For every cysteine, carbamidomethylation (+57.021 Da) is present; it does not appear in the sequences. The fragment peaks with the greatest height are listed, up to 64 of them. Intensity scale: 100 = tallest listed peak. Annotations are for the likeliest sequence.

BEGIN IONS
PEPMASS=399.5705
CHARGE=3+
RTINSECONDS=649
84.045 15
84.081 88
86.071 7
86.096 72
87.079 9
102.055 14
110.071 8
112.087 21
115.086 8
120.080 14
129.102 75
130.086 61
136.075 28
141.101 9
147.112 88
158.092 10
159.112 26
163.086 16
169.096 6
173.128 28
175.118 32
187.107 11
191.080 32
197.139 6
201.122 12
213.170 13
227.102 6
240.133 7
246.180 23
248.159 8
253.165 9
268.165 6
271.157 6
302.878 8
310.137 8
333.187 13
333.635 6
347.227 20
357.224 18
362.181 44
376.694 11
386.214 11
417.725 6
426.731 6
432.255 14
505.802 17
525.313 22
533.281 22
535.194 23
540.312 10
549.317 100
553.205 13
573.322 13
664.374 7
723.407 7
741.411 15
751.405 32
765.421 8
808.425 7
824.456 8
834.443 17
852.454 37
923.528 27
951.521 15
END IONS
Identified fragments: 84.045 imm(E-H2O), 84.081 imm(K-NH3), 86.096 imm(L/I), 102.055 imm(E), 112.087 imm(R-NH3), 129.102 y1-H2O, 130.086 y1-NH3, 147.112 y1, 159.112 a2, 169.096 b2-H2O, 187.107 b2, 246.180 y2, 347.227 y3, 357.224 int(SIR), 505.802 y9²⁺, 540.312 y10-H2O²⁺, 549.317 y10²⁺, 573.322 y5, 723.407 y7-H2O, 741.411 y7, 923.528 a9, 951.521 b9
Candidate peptides: {"VSIRPAPETVK": "99%"}
Modified residues: none
Theoretical neutral mass: 1195.6925 Da
Share of listed intensity explained: 55%
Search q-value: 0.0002
Protein: Complement C3 (C3, Q2UVX4)
Residues: 1364-1374
Protein's organism: Bos taurus
Precursor neutral mass: 1195.690 Da

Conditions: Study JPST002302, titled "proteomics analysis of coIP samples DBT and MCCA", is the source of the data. Species sampled: Mus musculus. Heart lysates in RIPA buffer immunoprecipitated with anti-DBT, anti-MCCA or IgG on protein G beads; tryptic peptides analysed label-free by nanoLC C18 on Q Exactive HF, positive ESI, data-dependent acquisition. Sample details: genotype: wild type; treatment: anti-DBT antibody pull-down. The sample was digested using trypsin. Spectra were acquired by HCD fragmentation.